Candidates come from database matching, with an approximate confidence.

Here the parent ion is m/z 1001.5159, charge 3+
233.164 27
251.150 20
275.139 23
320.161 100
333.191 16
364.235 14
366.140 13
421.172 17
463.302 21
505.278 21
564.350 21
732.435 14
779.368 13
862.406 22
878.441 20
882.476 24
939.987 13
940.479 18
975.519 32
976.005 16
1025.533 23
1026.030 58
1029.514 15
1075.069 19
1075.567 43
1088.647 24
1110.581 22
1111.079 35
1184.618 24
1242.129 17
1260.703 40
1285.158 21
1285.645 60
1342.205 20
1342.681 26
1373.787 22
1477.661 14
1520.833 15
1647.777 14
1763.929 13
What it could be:
1) TAFISDFAVTADGN[Deamidated]AFIGDIKDKVTAWK | probable
Chemical formula: C138H208N32O43; Monoisotopic mass: 3001.5073 Da; Precursor error: +6.2 ppm; Explained intensity: 61%; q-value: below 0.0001; Source protein: Inter-alpha-trypsin inhibitor heavy chain H1 (ITIH1, P19827); Location: 94-121; Precursor neutral mass: 3001.526 Da; Stretches of unproven order: T1-F3, G13-A15, G18-D19, I20-D22, K23-V24, T25-A26, W27-K28
Peak annotations: {"b3": 320.161, "y2": 333.191, "SDFA internal": 421.172, "y4": 505.278, "y6": 732.435, "y16++": 882.476, "y17++": 939.987, "y18++": 975.519, "y19++": 1026.030, "y20++": 1075.567, "y9": 1088.647, "y21++": 1111.079, "y22++": 1184.618, "y23++": 1242.129, "y11": 1260.703, "y24++": 1285.645, "y25++": 1342.205, "y12": 1373.787, "y13": 1520.833, "y16": 1763.929}

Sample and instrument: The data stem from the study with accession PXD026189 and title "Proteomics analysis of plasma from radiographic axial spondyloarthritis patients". This sample is of Homo sapiens origin. The sample: material: depleted plasma; treatment: adalimumab; clinical group: axial spondyloarthritis, non-responder. Peptides were generated by digestion with trypsin. Recorded on Q Exactive HF.